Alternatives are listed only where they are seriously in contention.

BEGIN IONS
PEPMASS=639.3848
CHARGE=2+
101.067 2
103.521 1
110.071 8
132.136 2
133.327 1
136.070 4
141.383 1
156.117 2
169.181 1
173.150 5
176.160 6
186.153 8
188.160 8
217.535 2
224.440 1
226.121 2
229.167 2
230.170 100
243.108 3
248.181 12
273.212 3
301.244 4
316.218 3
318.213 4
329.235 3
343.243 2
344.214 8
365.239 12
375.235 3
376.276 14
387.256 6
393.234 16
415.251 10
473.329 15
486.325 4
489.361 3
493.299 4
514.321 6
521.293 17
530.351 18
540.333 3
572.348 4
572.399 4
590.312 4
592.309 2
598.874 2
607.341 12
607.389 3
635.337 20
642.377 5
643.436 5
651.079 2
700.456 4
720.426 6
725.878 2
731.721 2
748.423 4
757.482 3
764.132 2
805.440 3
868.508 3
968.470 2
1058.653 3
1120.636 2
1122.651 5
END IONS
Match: [+229.1629]-YQNIGPK[+229.1629]
Assignment confidence: 99%
PTMs: a TMT 6/10/11-plex tag on the N-terminus and a TMT 6/10/11-plex tag on K7
Molecular formula: C53[13C]8H98N12[15N]2O15
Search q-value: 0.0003
Species: Homo sapiens
Precursor neutral mass: 1276.755 Da
Residues whose order the peaks leave open: none
Fragment matches:
230.17	cleaved tag
635.34	b3
530.35	y3
521.29	b2
393.23	b1
473.33	y2
376.28	y1
365.24	a1
607.34	a3
720.43	a4
643.44	y4
493.30	a2
748.42	b4
868.51	y6-NH3
805.44	b5
757.48	y5

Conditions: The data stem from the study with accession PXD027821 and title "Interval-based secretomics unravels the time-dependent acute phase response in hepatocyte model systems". Taxonomy: Homo sapiens. Recorded for this sample: material: secretome (cell culture supernatant). Digestion: trypsin. The mass spectrometer used for acquisition was Q Exactive.